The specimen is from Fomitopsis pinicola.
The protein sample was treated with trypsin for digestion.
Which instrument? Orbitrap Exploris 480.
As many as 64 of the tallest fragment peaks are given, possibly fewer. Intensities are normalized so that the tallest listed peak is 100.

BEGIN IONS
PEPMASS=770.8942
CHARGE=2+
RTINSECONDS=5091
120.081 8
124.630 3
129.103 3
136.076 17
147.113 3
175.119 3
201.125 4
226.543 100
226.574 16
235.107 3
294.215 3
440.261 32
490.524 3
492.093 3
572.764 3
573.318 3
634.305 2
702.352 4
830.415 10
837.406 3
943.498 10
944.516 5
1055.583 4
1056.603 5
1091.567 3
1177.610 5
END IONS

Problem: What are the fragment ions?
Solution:
175.12 → y1
440.26 → y4
702.35 → y6
830.42 → y7
943.50 → y8
201.13 → b2
120.08 → immonium F
136.08 → immonium Y

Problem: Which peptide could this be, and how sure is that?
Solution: LSYSFLQFDPAPR, probability 0.99

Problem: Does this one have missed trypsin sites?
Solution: No, none.

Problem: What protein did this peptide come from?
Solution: Serine/threonine-protein phosphatase (DAEQUDRAFT_684649, A0A165T841, Daedalea quercina), residues 277 to 289 (shared; other genes: 1).

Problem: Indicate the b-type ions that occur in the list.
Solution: b2.

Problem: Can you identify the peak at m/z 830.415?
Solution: mz=830.415; ion=y7; description=the last 7 residues (QFDPAPR), charge 1+